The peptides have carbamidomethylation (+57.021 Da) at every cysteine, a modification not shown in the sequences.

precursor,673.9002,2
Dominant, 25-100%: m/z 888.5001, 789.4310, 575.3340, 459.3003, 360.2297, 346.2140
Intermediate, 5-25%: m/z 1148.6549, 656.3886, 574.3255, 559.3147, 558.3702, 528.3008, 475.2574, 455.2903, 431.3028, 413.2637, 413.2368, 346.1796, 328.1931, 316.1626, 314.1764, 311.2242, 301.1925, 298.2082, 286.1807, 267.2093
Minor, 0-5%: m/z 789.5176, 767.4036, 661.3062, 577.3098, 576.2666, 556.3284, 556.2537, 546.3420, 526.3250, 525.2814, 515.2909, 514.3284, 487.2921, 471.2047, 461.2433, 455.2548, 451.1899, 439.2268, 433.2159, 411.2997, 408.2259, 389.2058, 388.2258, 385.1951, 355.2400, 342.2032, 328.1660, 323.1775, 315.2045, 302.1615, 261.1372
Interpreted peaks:
346.2140 → b3+
360.2297 → internal-VFL
431.3028 → a4+
459.3003 → b4+
475.2574 → internal-FLVD
558.3702 → b5+
575.3340 → y5+
789.4310 → y7+
888.5001 → y8+
1148.6549 → y10+
Putative IDs:
  VVFLVDVPVFGR 0.90
Chemical formula: C66H103N15O15 | Monoisotopic mass: 1345.7758 Da | Precursor mass error: +7.4 ppm | Explained intensity: 64% | Bonds covered: 5 of 11 | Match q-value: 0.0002 | Protein match: Predicted protein (LOC123395040, F2DED9) | Precursor neutral mass: 1345.786 Da | Order not fixed by the main ion series: D6-V7, P8-R12

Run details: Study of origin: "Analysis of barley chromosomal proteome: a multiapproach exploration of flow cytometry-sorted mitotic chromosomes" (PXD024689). The sample derives from Hordeum vulgare. Digestion protease: trypsin. MS instrument: maXis.